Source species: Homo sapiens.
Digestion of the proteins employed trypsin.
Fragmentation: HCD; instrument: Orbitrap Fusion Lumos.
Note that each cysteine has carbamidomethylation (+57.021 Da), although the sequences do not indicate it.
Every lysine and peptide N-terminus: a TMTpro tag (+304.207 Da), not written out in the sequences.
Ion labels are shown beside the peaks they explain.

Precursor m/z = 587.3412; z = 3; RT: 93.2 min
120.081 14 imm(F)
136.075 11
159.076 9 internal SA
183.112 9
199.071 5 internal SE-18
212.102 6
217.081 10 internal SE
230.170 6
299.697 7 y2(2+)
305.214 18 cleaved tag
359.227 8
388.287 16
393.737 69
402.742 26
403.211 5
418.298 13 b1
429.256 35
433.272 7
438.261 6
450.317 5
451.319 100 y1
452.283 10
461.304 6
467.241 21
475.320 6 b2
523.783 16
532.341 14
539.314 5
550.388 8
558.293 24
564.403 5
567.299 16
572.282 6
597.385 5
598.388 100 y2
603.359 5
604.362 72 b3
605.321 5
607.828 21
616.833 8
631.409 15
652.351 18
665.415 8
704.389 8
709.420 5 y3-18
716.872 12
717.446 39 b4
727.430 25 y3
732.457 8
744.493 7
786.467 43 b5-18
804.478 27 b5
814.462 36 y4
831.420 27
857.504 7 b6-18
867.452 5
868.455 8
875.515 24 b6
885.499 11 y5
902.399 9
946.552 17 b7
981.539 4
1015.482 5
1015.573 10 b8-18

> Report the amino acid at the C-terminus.
Lysine, i.e. K.

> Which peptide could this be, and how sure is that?
  LGEISAASEFK, probability 0.99

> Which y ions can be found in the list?
y1, y2, y3, y4 and y5.